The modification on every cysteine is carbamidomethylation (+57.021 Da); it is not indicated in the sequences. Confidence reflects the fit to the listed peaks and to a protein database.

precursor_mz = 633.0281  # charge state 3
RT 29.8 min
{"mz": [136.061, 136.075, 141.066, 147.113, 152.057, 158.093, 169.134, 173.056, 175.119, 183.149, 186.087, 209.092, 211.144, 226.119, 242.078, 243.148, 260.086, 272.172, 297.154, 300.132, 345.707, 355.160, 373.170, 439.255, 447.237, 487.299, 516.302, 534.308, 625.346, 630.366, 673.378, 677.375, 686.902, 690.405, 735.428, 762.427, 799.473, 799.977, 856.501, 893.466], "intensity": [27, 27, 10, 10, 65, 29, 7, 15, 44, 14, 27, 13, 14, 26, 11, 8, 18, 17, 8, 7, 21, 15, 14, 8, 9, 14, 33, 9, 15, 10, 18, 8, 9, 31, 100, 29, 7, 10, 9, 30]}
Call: NANKPLLDEIVPVYRR - 0.99
Modified residues: none
Theoretical neutral mass: 1896.0581 Da
Precursor neutral mass: 1896.062 Da
Residues the ladder does not order: N1-A2, L7-D8, E9-V11, P12-R15
Identified fragments:
m/z 175.12: y1 +R
m/z 690.41: y5
m/z 345.71: y5(2+)
m/z 516.30: y8(2+) +EIV
m/z 630.37: y10(2+) +LD
m/z 686.90: y11(2+) +L
m/z 735.43: y12(2+) +P
m/z 799.47: y13(2+) +K
m/z 856.50: y14(2+) +N
m/z 186.09: b2 +NA
m/z 300.13: b3 +N
m/z 673.38: y5-17
m/z 158.09: a2
m/z 183.15: internal PL-28
m/z 211.14: internal PL
m/z 439.26: internal PLLD
m/z 136.08: imm(Y)
m/z 799.98: y13(2+) isotope

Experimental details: Sample: Homo sapiens. Conditions of this sample: material: lung tissue; clinical group: lung squamous cell carcinoma tumor; method: label-free LC-MS/MS, Q Exactive, basic reversed-phase fractionation; fraction: bRPLC fraction 05. For digestion, trypsin was used. Fragmentation was done with HCD.